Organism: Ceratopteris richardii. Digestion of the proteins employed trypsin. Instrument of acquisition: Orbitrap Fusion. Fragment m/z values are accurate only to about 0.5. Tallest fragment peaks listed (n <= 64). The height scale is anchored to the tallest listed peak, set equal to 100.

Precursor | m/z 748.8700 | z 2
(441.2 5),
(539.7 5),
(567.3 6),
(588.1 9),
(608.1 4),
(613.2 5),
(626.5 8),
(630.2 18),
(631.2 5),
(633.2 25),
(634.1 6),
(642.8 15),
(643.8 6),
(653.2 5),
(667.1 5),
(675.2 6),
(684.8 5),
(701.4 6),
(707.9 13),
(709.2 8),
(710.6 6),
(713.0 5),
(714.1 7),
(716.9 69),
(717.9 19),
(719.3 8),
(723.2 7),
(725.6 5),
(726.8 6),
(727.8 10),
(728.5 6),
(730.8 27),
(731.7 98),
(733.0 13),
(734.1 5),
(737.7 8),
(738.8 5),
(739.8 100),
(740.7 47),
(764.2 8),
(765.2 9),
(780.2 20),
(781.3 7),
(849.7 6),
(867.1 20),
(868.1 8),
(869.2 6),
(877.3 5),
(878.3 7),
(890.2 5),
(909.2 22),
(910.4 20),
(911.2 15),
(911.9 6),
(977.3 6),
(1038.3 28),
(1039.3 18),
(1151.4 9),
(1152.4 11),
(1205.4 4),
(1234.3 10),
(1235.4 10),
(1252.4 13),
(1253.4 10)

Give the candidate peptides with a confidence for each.
M[Oxidation]PTLEEFGTNLTK (confidence 0.99)

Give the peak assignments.
441.2 b4-H2O | 588.1 b5 | 633.2 y6 | 634.1 y6 isotope | 675.2 y12++ | 716.9 b6 | 717.9 b6 isotope | 739.8 precursor-H2O++ | 780.2 y7 | 781.3 y7 isotope | 909.2 y8 | 1038.3 y9 | 1039.3 y9 isotope | 1151.4 y10 | 1235.4 y11-NH3 | 1252.4 y11 | 1253.4 y11 isotope

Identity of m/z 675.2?
The ion y12++ gives the peak at m/z 675.2; it corresponds to the last 12 residues (PTLEEFGTNLTK), charge 2+.

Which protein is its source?
Uncharacterized protein (KP509_02G041000, A0A8T2VC86), residues 252 to 264 (other genes whose proteins hold it: 2).